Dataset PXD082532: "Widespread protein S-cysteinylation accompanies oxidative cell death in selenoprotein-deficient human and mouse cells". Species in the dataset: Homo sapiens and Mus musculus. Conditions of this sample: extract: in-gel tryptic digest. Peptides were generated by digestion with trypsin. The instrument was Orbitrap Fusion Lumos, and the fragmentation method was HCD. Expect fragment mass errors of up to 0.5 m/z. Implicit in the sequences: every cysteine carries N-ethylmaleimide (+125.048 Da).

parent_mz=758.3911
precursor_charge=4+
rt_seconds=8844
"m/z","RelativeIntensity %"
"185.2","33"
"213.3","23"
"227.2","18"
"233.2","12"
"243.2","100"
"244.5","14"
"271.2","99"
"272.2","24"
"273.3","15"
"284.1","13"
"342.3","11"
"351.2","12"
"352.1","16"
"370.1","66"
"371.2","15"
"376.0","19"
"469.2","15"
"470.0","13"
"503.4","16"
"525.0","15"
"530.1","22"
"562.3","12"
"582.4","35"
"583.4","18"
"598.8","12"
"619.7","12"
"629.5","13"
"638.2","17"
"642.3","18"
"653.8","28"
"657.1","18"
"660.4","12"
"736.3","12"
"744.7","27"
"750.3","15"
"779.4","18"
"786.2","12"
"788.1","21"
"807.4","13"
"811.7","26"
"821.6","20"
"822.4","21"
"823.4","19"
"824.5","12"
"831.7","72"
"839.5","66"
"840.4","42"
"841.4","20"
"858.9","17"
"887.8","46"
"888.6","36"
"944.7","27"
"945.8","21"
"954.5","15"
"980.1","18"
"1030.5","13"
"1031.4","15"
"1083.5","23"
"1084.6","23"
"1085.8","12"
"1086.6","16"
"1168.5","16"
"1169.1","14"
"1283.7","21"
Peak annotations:
839.5	y7
954.5	y8 +D
1083.5	y9 +E
598.8	y10^2+ +L
1283.7	y11 +S
642.3	y11^2+
744.7	y13^2+ +GF
788.1	y14^2+ +S
831.7	y15^2+ +S
944.7	y17^2+ +LL
980.1	y18^2+ +A
1168.5	y21^2+ +FET
271.2	b2 +[+42.0106]-DL
370.1	b3 +V
582.4	b5 +VL
243.2	a2
822.4	y15-H2O^2+ or y7-NH3
887.8	y16^2+ or y24^3+
371.2	b3 13C
583.4	b5 13C
840.4	y7 13C
Peptide: [+42.0106]-DLVVLLFETALLSSGFSLEDPQTHSNR
Estimated probability: 0.70
Neutral mass: 3029.535 Da